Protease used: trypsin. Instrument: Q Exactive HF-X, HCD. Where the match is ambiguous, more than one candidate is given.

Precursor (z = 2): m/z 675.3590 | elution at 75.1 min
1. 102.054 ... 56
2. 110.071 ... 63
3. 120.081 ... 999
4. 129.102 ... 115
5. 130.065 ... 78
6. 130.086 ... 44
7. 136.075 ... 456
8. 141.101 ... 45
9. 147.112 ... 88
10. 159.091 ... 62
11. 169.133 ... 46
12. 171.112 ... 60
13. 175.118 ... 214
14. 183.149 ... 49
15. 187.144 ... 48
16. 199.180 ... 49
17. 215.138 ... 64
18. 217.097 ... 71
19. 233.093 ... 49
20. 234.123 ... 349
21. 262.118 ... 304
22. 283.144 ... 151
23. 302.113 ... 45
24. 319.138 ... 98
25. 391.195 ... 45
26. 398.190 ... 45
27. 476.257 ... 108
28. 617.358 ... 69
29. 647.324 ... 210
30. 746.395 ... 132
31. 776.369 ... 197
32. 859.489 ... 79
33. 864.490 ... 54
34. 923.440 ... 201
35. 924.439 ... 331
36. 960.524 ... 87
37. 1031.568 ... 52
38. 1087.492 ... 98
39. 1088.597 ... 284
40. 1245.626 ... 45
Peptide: NFGATLEIITDR, 0.99
PTMs: none; Elemental formula: C59H96N16O20; Monoisotopic mass: 1348.6987 Da; Mass error: +3.5 ppm; Matched intensity: 52%; Bonds covered: 8 of 11; Observed mass: 1348.703 Da
Interpreted peaks: 120.081 is imm(F) | 234.123 is a2 | 262.118 is b2 | 1088.597 is y10 | 175.118 is y1 | 746.395 is y6 | 319.138 is b3 | 960.524 is y8 | 859.489 is y7 | 617.358 is y5 | 215.138 is int TL | 102.054 is imm(E) | 1031.568 is y9 | 187.144 is int TL-CO | 391.195 is y3 | 302.113 is b3-NH3